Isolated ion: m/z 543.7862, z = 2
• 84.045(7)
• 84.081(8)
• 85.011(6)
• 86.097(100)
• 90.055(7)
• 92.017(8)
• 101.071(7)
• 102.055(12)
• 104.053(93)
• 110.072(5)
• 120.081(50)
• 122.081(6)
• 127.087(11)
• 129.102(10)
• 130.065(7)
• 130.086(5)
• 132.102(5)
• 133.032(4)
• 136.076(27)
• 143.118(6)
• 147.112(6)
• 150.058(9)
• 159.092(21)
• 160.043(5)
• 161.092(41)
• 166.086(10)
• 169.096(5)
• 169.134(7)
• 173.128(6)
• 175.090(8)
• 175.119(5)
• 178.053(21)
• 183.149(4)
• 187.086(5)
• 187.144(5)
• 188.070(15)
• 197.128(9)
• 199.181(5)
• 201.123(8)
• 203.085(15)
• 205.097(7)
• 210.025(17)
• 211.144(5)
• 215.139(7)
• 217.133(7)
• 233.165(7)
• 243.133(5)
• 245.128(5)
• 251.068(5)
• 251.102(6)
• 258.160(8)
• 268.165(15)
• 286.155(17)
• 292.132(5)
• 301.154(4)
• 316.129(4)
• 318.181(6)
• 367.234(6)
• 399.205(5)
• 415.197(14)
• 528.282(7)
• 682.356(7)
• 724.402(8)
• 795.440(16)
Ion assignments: 90.055 y1 +A, 161.092 y2 +A, 292.132 y3 +M, 286.155 b2 +VW, 415.197 b3 +E, 528.282 b4 +L, 724.402 b6 +PV, 795.440 b7 +A, 258.160 a2, 169.134 int(PV-CO), 175.090 int(AM-CO), 183.149 int(LP-CO), 197.128 int(PV), 203.085 int(AM), 211.144 int(LP), 215.139 int(EL-CO), 243.133 int(EL), 268.165 int(PVA), 316.129 int(WE), 399.205 int(PVAM), 84.045 E-H2O immonium, 86.097 L/I immonium, 102.055 E immonium, 104.053 M immonium, 159.092 W immonium
Leading candidate: VWELPVAMAA
P(correct): 99%
Next best: none
Calculated mass: 1085.5580 Da
Error: -0.1 ppm
Intensity explained: 56%
Backbone bonds with an ion: 7 of 9

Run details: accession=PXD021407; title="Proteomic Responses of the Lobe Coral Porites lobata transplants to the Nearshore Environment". Material from Porites lobata was analysed. Recorded for this sample: material: coral fragment; extract: host S9 post-mitochondrial protein fraction, tryptic digest. The peptides result from digestion with trypsin. Data were collected with HCD fragmentation on Q Exactive.